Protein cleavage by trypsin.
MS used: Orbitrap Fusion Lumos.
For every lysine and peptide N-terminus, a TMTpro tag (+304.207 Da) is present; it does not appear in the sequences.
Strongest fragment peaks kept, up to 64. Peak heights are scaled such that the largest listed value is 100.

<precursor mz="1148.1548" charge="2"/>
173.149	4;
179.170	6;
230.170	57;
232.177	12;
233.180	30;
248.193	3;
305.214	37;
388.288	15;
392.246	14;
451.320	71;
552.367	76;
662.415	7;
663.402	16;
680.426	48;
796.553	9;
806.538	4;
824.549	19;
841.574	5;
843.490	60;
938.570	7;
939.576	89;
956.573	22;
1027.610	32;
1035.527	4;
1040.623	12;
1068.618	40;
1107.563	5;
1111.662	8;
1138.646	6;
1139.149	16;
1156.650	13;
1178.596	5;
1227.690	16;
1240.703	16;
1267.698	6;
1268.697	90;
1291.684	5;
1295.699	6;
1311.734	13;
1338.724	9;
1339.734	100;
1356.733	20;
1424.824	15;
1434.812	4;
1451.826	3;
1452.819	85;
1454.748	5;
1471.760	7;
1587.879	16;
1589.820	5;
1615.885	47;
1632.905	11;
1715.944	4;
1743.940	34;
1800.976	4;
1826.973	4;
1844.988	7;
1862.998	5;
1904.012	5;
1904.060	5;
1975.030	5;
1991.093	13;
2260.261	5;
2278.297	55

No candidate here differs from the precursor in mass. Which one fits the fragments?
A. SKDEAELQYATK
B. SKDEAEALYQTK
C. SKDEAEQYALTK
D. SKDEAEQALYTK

Candidate B.

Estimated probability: 99%
Assignments:
b7: 1339.734
b6: 1268.697
b3: 939.576
b8: 1452.819
y2: 552.367
y1: 451.320
y4: 843.490
y3: 680.426
b9: 1615.885
b4: 1068.618
whole tag: 305.214
b10: 1743.940
y6: 1027.610
y5: 956.573
y9: 1356.733
b2: 824.549
y8: 1227.690
a6: 1240.703
precursor-H2O^2+: 1139.149
a9: 1587.879
y3-NH3: 663.402
a8: 1424.824
b1: 392.246
a7: 1311.734
y7: 1156.650
a4: 1040.623
y9-H2O: 1338.724
a2: 796.553
y3-H2O: 662.415
y5-H2O: 938.570
b11: 1844.988
y10: 1471.760
y7-H2O: 1138.646
y11: 1904.060
b2-H2O: 806.538
b11-H2O: 1826.973
a10: 1715.944
b8-H2O: 1434.812